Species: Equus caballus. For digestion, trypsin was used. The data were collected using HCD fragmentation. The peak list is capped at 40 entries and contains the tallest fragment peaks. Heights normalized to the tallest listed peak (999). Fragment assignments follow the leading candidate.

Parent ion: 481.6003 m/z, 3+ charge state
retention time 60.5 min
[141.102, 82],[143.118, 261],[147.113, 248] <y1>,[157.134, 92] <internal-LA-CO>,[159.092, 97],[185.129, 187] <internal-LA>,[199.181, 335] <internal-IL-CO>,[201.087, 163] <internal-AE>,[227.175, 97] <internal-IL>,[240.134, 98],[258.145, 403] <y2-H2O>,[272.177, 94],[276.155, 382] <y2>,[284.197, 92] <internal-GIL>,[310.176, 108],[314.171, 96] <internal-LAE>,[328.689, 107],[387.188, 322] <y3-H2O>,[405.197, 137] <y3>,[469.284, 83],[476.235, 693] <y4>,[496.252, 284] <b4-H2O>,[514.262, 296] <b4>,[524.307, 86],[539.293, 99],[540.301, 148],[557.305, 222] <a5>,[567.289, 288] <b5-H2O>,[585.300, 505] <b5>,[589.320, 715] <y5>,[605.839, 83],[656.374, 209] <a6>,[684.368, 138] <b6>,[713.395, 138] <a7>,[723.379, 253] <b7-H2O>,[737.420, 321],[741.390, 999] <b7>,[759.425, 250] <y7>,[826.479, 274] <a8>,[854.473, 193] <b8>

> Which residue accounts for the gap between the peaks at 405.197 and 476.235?
The interval measures 71.038 and matches alanine (A), residue mass 71.037.

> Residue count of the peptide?
A total of 13 residues.

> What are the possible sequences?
{"ELRDAVGILAEEK": "99%"}

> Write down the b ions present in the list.
b4, b5, b6, b7 and b8.

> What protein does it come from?
Aromatase (CYP19A1, O46512), residues 250 to 262 (other genes whose proteins hold it: 1).